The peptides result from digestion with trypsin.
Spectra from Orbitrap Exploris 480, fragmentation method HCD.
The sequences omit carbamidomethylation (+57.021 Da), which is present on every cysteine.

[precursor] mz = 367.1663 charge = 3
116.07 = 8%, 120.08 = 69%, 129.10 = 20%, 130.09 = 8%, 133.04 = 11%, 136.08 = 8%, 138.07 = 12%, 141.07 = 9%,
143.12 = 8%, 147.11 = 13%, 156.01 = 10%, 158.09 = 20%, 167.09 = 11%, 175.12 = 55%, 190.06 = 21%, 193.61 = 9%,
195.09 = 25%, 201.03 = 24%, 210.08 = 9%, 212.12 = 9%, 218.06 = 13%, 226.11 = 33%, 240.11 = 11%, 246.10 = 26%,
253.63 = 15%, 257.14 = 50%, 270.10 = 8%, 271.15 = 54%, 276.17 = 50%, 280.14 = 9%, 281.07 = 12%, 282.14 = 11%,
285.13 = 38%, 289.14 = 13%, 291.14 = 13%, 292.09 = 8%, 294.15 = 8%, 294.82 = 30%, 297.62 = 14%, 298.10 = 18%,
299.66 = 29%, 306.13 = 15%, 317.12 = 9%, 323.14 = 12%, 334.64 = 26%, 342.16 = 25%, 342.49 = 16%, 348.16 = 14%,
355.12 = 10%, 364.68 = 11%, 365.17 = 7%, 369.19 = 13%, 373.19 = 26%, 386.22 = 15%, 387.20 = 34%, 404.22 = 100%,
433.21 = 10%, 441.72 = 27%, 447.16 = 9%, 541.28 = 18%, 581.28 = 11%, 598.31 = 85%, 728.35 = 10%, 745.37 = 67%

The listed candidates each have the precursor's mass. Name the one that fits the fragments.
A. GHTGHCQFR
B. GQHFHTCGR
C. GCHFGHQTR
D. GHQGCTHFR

C, peptide GCHFGHQTR. Matched fragment ions of the b and y series: 2 for A, 2 for B, 12 for C and 3 for D.

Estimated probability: 99%
Ion assignments:
120.08,imm(F)
133.04,imm(C(cam))
158.09,y1-NH3+
167.09,int(GH-CO)
175.12,y1+
190.06,a2+
193.61,y3-H2O++
195.09,int(GH)
218.06,b2+
257.14,int(HF-CO)
270.10,int(CH-CO)
271.15,y4++
276.17,y2+
285.13,int(HF)
291.14,y5-NH3++
294.82,y7+++
298.10,int(CH)
299.66,y5++
323.14,int(GHQ)
342.16,int(HFG)
348.16,y8+++
355.12,b3+
364.68,y6-NH3++
373.19,y6++
386.22,y3-H2O+
387.20,y3-NH3+
404.22,y3+
441.72,y7++
541.28,y4+
581.28,y5-NH3+
598.31,y5+
728.35,y6-NH3+
745.37,y6+